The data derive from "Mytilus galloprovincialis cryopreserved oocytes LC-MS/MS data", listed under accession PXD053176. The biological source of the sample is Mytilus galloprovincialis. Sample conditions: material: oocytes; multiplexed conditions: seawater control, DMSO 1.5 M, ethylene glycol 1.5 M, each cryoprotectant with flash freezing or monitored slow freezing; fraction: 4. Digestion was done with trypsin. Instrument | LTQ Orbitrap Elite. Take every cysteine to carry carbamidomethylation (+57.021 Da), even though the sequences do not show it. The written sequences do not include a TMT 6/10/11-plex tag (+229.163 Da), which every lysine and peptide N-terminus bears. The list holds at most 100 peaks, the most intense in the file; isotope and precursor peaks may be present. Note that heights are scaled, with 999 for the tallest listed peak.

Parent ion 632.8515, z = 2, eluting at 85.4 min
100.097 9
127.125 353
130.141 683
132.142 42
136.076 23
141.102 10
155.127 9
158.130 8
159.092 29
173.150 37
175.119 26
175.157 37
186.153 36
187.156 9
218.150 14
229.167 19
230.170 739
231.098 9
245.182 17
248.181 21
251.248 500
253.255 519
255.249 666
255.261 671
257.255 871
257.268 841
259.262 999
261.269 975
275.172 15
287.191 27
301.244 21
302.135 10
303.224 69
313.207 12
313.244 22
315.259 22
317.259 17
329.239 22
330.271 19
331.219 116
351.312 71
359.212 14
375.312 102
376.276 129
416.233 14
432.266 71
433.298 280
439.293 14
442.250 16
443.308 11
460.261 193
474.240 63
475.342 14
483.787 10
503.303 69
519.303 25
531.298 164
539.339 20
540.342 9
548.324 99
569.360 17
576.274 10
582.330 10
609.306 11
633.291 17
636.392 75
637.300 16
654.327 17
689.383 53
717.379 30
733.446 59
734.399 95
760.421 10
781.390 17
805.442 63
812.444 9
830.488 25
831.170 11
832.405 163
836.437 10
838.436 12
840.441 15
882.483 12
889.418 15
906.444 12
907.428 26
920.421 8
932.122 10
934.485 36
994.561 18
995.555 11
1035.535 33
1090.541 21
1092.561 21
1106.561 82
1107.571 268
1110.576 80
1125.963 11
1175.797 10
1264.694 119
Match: TEAWDGK (confidence 0.99)
Mods: only the fixed ones | Calculated mass: 1263.6865 Da | Bond coverage: 6 of 6 | Protein match: protein disulfide-isomerase (MGAL_10B043772, A0A8B6FXU3) | Residues: 377-383 | Residues whose order the peaks leave open: none
Assigned peaks:
m/z 230.170: tag ion
m/z 130.141: reporter
m/z 127.125: reporter
m/z 433.298: y2
m/z 460.261: b2
m/z 531.298: b3
m/z 832.405: b5
m/z 376.276: y1
m/z 1264.694: prec
m/z 331.219: b1
m/z 548.324: y3
m/z 734.399: y4
m/z 432.266: a2
m/z 503.303: a3
m/z 303.224: a1
m/z 805.442: y5
m/z 689.383: a4
m/z 934.485: y6
m/z 717.379: b4
m/z 159.092: immonium W
m/z 442.250: b2-H2O